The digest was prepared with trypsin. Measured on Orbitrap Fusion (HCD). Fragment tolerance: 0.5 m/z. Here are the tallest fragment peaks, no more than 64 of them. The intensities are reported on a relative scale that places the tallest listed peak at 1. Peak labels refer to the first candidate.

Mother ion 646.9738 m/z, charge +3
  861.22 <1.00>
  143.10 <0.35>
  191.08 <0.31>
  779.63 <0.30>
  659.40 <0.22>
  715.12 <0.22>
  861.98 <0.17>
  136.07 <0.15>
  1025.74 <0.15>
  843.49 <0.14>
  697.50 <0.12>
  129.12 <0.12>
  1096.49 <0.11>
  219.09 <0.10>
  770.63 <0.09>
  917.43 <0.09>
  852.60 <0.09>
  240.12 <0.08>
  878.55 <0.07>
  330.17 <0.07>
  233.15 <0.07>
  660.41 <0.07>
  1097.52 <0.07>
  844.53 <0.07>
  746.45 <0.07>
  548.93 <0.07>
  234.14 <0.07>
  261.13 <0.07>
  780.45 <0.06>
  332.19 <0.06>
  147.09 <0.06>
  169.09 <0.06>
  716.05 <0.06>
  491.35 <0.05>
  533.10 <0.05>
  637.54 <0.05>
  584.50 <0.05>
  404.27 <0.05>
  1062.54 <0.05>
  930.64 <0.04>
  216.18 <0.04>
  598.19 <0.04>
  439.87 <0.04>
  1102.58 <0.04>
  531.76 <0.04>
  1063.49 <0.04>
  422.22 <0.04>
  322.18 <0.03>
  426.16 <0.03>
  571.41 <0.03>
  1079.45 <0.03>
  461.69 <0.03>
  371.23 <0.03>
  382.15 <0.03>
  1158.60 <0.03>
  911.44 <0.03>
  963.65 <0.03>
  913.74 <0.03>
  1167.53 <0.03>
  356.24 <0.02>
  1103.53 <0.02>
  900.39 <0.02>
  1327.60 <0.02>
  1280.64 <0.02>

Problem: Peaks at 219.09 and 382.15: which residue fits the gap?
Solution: The two peaks differ by 163.06; this matches tyrosine (Y), residue mass 163.06.

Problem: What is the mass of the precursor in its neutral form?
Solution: A neutral mass of 1937.900 Da follows from (m/z − 1.00728) × 3.

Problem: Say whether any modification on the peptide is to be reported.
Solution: No modifications to list.

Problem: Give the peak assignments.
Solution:
* 147.09 = y1
* 404.27 = y4
* 491.35 = y5
* 659.40 = y7
* 746.45 = y8
* 843.49 = y9
* 422.22 = y9++
* 930.64 = y10
* 1158.60 = y12
* 715.12 = y14++
* 779.63 = y15++
* 861.22 = y16++
* 219.09 = b2
* 382.15 = b3
* 878.55 = b7
* 439.87 = b7++
* 1096.49 = b9
* 548.93 = b9++
* 1280.64 = b11
* 129.12 = y1-H2O
* 216.18 = y2-H2O
* 770.63 = y15-H2O++
* 917.43 = y17-H2O++
* 1079.45 = b9-NH3
* 191.08 = a2
* 136.07 = immonium Y
* 660.41 = y7 iso1
* 1097.52 = b9 iso1

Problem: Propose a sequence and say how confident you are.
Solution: SMYENRPMSPSPASGLSK (confidence 0.99)